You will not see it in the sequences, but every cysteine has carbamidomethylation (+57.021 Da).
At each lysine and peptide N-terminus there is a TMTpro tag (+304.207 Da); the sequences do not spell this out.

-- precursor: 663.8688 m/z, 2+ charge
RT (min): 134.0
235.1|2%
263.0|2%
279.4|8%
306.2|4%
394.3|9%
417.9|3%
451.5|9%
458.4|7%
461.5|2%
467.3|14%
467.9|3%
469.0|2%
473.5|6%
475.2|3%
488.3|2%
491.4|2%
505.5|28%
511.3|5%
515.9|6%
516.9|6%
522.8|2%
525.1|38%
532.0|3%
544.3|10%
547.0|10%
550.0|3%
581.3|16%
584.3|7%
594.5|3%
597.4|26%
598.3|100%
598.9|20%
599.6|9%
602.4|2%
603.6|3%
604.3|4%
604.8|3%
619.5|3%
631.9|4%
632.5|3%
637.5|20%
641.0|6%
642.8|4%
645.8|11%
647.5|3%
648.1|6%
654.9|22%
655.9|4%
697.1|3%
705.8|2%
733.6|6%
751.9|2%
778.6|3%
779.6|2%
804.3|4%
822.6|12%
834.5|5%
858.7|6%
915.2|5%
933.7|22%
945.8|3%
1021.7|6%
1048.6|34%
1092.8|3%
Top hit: SIPMTVDFI
Est. probability: 99%
Runners-up: nothing close
Modified residues: only the fixed ones | Molecular formula: C55[13C]7H100N10[15N]2O17S | Calculated monoisotopic mass: 1325.7226 Da | Precursor error: +0.4 ppm | Bonds covered: 5 of 8 | Taxon: Mus musculus | Peptide ends: one end was not made by the enzyme | Residues the ladder does not order: S1-I2, P3-M4, F8-I9
Labelled peaks:
235.1|2% = ?
263.0|2% = ?
279.4|8% = y2
306.2|4% = ?
394.3|9% = y3
417.9|3% = ?
451.5|9% = ?
458.4|7% = ?
461.5|2% = ?
467.3|14% = ?
467.9|3% = ?
469.0|2% = ?
473.5|6% = ?
475.2|3% = ?
488.3|2% = ?
491.4|2% = ?
505.5|28% = b2
511.3|5% = ?
515.9|6% = ?
516.9|6% = ?
522.8|2% = ?
525.1|38% = ?
532.0|3% = ?
544.3|10% = ?
547.0|10% = ?
550.0|3% = ?
581.3|16% = ?
584.3|7% = ?
594.5|3% = y5
597.4|26% = ?
598.3|100% = ?
598.9|20% = ?
599.6|9% = ?
602.4|2% = ?
603.6|3% = ?
604.3|4% = ?
604.8|3% = ?
619.5|3% = ?
631.9|4% = ?
632.5|3% = ?
637.5|20% = ?
641.0|6% = ?
642.8|4% = ?
645.8|11% = ?
647.5|3% = ?
648.1|6% = ?
654.9|22% = precursor-H2O 2+
655.9|4% = ?
697.1|3% = ?
705.8|2% = ?
733.6|6% = b4
751.9|2% = ?
778.6|3% = ?
779.6|2% = ?
804.3|4% = ?
822.6|12% = y7
834.5|5% = b5
858.7|6% = ?
915.2|5% = ?
933.7|22% = b6
945.8|3% = ?
1021.7|6% = ?
1048.6|34% = b7
1092.8|3% = ?

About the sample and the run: Organism of origin: Mus musculus. Experimental condition: material: retina; mixed conditions: nine mouse strains at 4, 12 and 18 months, both sexes, plus pooled carrier channel. The protein sample was treated with trypsin for digestion. The instrument was Orbitrap Eclipse, and the fragmentation method was CID. Fragment tolerance: 0.5 m/z.